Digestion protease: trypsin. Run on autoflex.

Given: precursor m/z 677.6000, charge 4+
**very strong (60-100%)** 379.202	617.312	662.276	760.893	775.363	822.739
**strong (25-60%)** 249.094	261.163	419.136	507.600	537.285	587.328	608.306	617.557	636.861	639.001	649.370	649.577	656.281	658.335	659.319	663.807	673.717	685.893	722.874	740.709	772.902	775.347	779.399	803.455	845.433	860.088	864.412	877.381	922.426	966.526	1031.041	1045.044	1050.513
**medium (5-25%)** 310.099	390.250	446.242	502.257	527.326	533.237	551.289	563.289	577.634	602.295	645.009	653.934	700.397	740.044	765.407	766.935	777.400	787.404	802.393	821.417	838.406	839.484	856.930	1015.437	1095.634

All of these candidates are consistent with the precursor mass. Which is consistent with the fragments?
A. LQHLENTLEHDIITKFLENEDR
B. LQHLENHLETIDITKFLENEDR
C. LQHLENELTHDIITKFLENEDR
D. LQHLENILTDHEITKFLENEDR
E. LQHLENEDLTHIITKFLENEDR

The answer is C.

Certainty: firm, 99%
What each peak is:
533.237  y4
662.276  y5
775.363  y6
922.426  y7
1050.513  y8
577.634  y14+++
658.335  y16+++
822.739  y20+++
617.312  y20++++
379.202  b3
864.412  b7
608.306  b10++
645.009  b16+++
856.930  y14-H2O++